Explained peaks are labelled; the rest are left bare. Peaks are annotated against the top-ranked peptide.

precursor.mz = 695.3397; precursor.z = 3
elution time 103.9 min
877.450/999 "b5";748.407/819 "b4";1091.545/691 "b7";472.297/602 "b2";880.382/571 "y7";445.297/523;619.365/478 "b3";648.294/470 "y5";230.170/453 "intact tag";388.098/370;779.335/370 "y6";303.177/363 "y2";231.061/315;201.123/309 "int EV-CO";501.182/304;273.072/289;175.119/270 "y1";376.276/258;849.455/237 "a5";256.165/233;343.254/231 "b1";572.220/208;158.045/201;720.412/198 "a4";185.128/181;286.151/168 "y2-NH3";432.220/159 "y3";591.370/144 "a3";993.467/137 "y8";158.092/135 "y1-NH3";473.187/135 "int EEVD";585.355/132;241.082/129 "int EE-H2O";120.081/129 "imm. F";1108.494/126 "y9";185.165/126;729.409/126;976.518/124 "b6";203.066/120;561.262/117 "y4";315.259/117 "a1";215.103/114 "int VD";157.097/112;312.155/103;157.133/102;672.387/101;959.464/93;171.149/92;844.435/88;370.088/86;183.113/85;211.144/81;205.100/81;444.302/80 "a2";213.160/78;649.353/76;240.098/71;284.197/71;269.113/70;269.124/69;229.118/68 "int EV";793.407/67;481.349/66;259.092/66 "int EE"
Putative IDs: {"(tmt)-IEFEEVDITMSEEQR": "99%"}
Modified residues: a TMT 6/10/11-plex tag on the N-terminus; Molecular formula: C86[13C]4H143N20[15N]O33S; Calculated mass: 2082.9982 Da; Cleavages seen: 14 of 14; Protein: SH3 domain-binding glutamic acid-rich-like protein 2 (SH3BGRL2, Q9UJC5); Location: 32-46; Protein's organism: Homo sapiens; Observed mass: 2082.997 Da; Residues whose order the peaks leave open: none

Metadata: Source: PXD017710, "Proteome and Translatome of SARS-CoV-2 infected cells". The biological source of the sample is Homo sapiens. The sample: run type: fraction series; material: cells; fraction: 1. Digestion: trypsin. Instrument: Q Exactive HF; fragmentation: HCD.